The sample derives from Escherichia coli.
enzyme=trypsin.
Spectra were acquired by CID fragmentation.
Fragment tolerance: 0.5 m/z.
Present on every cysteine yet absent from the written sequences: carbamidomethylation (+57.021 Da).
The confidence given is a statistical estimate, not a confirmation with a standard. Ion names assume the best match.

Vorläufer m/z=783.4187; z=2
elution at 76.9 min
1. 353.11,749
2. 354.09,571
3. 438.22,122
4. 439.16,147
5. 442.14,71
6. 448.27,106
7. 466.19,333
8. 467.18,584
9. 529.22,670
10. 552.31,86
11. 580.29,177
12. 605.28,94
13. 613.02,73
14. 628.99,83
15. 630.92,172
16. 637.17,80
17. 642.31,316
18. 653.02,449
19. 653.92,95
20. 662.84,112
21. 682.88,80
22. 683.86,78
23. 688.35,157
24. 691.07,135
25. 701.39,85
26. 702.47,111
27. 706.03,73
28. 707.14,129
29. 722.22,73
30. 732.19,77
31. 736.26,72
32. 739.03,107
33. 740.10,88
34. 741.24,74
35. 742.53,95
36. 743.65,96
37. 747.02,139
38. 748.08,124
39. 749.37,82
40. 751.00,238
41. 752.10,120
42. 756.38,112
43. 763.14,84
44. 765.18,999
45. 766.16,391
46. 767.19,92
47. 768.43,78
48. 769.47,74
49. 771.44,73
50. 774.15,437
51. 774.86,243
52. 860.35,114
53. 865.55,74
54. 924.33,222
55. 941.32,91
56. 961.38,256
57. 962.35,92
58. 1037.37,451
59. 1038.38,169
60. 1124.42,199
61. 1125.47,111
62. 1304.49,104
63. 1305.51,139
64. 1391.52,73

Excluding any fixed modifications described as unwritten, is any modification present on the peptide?
Yes, it carries dioxidation on W8.

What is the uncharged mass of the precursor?
From (m/z − 1.00728) × 2 we get 1564.823 Da.

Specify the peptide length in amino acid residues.
Residue count: 14.

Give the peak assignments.
y5 (529.22); y6 (642.31); y7 (860.35); y8 (961.38); y9 (1124.42); b5 (442.14); b6 (605.28); b8 (924.33); b9 (1037.37); b13 (1391.52); b7-18 (688.35); precursor-18^2+ (774.15); y8 M+1 (962.35); b9 M+1 (1038.38); y9 M+1 (1125.47)

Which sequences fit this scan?
LASGLYTW[Dioxidation]LPTGVR
Conf.: 0.90
Lower-ranked matches: none in contention